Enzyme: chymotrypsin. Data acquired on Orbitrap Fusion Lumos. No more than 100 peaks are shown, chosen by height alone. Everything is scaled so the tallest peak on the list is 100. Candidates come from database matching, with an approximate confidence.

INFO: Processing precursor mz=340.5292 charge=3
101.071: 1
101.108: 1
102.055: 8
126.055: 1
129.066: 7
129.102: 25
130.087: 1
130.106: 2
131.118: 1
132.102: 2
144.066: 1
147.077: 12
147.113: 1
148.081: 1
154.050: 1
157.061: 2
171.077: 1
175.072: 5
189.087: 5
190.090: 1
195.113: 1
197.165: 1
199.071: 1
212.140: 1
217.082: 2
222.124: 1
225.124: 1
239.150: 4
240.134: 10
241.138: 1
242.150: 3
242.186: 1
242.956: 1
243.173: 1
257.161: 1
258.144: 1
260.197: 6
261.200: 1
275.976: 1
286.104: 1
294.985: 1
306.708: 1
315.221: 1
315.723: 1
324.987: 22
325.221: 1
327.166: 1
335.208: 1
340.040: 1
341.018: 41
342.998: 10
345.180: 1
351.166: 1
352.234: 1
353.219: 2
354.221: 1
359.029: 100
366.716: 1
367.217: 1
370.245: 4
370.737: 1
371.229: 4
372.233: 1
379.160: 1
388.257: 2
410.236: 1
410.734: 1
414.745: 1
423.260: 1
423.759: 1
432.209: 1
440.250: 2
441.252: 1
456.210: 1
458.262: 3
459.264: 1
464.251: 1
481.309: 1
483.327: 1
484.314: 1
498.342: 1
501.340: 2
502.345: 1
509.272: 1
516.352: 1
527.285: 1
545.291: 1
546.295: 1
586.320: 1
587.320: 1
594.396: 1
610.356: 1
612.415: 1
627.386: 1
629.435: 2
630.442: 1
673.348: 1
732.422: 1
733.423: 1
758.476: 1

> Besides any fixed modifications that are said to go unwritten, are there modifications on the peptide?
No modification to report.

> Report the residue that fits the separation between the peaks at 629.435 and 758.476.
The peaks are 129.041 apart, matching glutamate (E) with residue mass 129.043.

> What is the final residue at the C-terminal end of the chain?
Leucine or isoleucine [L/I].

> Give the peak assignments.
147.08,a2
102.06,E immonium
260.20,y2
175.07,b2
371.23,y3-NH3
370.25,y3-H2O
458.26,y8-NH3++
132.10,y1
629.44,y5
388.26,y3
157.06,b2-H2O
501.34,y4
423.26,y7++
243.17,y2-NH3
315.22,y5++
370.74,y6-H2O++
101.07,Q immonium
484.31,y4-NH3
630.44,y5 13C
372.23,y3-NH3 13C
261.20,y2 13C
148.08,a2 13C
758.48,y6
612.42,y5-NH3
502.35,y4 13C
306.71,y5-NH3++
242.19,y2-H2O
423.76,y7++ 13C
414.75,y7-NH3++
483.33,y4-H2O
101.11,K immonium
315.72,y5++ 13C

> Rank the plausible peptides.
SSSEKIQKL
ID confidence: secure, 99%
Competing matches: none found

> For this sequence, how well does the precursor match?
m/z calculated: 340.5292. Resulting error: -0.1 ppm.

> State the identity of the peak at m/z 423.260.
m/z 423.260 corresponds to y7++, i.e. the last 7 residues (SEKIQKL), charge 2+.